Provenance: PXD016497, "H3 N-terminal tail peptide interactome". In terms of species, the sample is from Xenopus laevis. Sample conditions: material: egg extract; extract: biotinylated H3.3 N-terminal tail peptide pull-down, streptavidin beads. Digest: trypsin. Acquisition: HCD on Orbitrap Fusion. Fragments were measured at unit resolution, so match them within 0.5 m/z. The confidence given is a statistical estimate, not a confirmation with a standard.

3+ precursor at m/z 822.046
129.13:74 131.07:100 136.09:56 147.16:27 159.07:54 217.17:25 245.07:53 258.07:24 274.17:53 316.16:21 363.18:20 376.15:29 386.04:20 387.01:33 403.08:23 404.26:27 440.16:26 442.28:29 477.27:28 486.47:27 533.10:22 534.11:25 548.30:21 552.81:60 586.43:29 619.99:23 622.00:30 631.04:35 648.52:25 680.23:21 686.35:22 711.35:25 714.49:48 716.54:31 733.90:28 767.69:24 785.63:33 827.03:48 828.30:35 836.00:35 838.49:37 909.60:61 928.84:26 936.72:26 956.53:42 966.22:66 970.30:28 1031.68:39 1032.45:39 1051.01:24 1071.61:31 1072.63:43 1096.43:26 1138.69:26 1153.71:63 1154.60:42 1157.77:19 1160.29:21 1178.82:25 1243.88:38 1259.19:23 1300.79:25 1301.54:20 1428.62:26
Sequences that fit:
  SADEMLFSGVKEVDEFFEQEK (prob. 99%)
Modified residues: none
Formula: C109H162N24O39S
Monoisotopic mass: 2463.1152 Da
Matched intensity: 38%
Bond coverage: 13 of 20
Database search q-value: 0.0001
Observed mass: 2463.116 Da
Order not shown by the fragments: S1-A2, S8-V10, K11-V13, E15-F16, Q19-E20
Peak labels:
129.13,y1-H2O
131.07,a2
147.16,y1
159.07,b2
274.17,b3
403.08,b4
404.26,y3
533.10,y4
534.11,b5
680.23,y5
714.49,y11++
836.00,y14++
909.60,y15++
956.53,y7
966.22,y16++
1031.68,y17++
1071.61,y8
1096.43,y18++
1153.71,y19++